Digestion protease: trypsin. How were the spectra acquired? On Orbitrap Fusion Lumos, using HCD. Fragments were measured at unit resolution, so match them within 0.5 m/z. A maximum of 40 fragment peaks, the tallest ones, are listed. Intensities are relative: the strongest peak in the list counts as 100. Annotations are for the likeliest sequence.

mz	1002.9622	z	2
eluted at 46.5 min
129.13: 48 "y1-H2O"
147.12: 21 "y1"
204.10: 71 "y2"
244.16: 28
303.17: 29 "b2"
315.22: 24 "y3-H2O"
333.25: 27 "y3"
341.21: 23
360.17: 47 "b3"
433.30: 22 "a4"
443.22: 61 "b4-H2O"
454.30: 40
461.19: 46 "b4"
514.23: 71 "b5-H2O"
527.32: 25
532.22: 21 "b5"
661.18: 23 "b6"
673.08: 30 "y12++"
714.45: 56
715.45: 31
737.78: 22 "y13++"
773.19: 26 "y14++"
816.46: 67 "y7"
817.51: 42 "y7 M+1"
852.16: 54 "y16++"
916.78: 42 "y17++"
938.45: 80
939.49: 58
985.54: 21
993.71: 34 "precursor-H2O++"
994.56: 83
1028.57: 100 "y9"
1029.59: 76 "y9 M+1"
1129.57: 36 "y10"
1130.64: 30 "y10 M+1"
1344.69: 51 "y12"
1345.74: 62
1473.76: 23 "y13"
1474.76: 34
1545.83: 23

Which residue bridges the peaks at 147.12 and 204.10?
The spacing comes out at 56.98. That corresponds to glycine (G), residue mass 57.02.

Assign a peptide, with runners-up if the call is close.
[Acetyl]-MEGTAESQTPDLRDVEGK, probability 0.99

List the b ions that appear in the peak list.
b2, b3, b4, b5 and b6.